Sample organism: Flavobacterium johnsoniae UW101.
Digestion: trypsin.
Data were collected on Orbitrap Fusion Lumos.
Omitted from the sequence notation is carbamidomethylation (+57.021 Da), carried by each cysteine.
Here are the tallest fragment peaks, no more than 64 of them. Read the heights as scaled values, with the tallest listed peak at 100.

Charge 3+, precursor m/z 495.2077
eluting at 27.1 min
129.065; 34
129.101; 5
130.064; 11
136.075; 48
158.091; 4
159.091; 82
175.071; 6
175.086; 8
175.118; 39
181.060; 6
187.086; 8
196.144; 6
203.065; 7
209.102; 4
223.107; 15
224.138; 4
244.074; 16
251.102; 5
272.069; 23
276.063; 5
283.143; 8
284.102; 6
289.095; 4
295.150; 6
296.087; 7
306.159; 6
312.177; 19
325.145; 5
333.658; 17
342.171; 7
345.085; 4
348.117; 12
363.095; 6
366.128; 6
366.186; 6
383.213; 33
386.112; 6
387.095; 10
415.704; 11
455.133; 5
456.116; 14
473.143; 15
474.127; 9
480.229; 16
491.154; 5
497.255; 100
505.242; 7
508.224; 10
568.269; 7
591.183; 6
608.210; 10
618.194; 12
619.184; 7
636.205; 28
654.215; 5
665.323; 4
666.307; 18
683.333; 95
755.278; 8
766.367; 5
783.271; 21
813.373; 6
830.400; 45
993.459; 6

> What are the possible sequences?
QCDSYFWNAHR
Confidence in the match: very high

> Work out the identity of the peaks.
[(136.08, "Imm-Y"), (158.09, "y1-17"), (159.09, "Imm-W"), (175.07, "internal DS-28"), (175.12, "y1"), (203.07, "internal DS"), (209.10, "internal AH"), (223.11, "internal SY-28"), (251.10, "internal SY"), (272.07, "b2-17"), (276.06, "internal CD"), (289.10, "b2"), (295.15, "y2-17"), (312.18, "y2"), (333.66, "y5-17(2+)"), (342.17, "y5(2+)"), (345.09, "internal CDS-18"), (348.12, "internal DSY-18"), (363.10, "internal CDS"), (366.13, "internal DSY"), (366.19, "y3-17"), (383.21, "y3"), (386.11, "b3-18"), (387.10, "b3-17"), (415.70, "y6(2+)"), (473.14, "b4-18"), (474.13, "b4-17"), (480.23, "y4-17"), (491.15, "b4"), (497.26, "y4"), (636.21, "b5-18"), (654.22, "b5"), (666.31, "y5-17"), (683.33, "y5"), (783.27, "b6-18"), (813.37, "y6-17"), (830.40, "y6"), (993.46, "y7")]

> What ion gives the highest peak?
The annotation at m/z 497.255 is y4, which stands for the last 4 residues (NAHR), charge 1+.

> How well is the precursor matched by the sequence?
Computed m/z 495.2106, giving -5.8 ppm error.